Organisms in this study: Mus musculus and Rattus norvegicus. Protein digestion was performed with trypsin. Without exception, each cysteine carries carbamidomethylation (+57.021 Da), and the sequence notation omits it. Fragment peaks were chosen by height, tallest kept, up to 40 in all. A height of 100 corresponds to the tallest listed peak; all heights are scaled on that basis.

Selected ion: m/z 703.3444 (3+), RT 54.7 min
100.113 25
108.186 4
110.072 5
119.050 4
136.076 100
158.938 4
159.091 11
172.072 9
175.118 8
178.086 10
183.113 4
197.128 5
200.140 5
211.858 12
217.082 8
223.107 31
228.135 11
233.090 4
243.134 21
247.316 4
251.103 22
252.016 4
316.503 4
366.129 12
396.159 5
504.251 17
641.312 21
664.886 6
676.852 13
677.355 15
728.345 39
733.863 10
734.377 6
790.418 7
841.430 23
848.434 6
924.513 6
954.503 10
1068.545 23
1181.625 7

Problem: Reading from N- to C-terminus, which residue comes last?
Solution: R, that is, arginine.

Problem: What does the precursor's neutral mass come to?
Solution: The neutral mass is 2107.011 Da, from (m/z − 1.00728) × 3.

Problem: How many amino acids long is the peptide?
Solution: The peptide is 19 residues long.

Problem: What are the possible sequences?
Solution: YSYDLNGNINLLSHGNSAR
Confidence in the match: 99%

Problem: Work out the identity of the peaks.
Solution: imm H (110.072) | imm Y (136.076) | internal NG (172.072) | y1 (175.118) | internal LN-CO (200.140) | a2 (223.107) | internal LN (228.135) | b2-H2O (233.090) | b2 (251.103) | internal SYD (366.129) | b3-H2O (396.159) | y5 (504.251) | y6 (641.312) | y13 2+ (676.852) | y13 2+ isotope (677.355) | y7 (728.345) | y14 2+ (733.863) | y15 2+ (790.418) | y8 (841.430) | y9 (954.503) | y10 (1068.545) | y11 (1181.625)

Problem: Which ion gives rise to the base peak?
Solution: m/z 136.076, ion imm Y, the immonium ion of tyrosine.